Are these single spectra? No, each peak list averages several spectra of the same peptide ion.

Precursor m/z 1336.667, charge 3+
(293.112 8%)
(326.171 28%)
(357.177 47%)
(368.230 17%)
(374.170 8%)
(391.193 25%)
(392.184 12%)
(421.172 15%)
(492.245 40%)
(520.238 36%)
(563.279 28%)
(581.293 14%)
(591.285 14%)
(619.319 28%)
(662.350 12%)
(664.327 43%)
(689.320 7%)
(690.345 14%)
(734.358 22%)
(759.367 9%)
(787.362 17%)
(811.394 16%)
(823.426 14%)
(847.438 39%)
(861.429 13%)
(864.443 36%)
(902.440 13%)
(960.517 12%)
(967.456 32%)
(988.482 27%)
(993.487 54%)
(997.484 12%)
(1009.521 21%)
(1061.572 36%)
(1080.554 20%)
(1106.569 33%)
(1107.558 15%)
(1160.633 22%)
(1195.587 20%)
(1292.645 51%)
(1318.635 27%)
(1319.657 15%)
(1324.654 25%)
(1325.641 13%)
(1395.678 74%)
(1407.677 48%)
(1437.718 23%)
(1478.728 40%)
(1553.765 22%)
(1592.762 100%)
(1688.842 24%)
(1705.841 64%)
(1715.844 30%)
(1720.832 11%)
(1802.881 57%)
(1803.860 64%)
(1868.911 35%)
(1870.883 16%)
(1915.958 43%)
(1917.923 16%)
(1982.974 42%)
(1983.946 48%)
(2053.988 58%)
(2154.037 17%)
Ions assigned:
619.32  y(5)
734.36  y(6)
847.44  y(7)
960.52  y(8)
1061.57  y(9)
1160.63  y(10)
662.35  y(11)++
1437.72  y(12)
1715.84  y(14)
1802.88  y(15)
1915.96  y(16)
368.23  b(4)
823.43  b(8)
1009.52  b(10)
1080.55  b(11)
1195.59  b(12)
1324.65  b(13)
1395.68  b(14)
811.39  b(16)++
1720.83  b(17)
997.48  b(20)++
689.32  b(14)-H2O++
1803.86  b(18)-H2O
902.44  b(18)-H2O++
988.48  b(20)-H2O++
326.17  int. PEV
1325.64  b(13) M+1
Best hit: PAAKPQETSVADEAPEVTATVISYDNYVTILDEETLK
Estimated probability: 0.99
Modified residues: none
Molecular formula: C176H279N41O65
Source protein: DNA polymerase I (polA, P00582)
Protein positions: 304-340
Species: Escherichia coli

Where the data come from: The sample comes from Escherichia coli. Fragmented by HCD.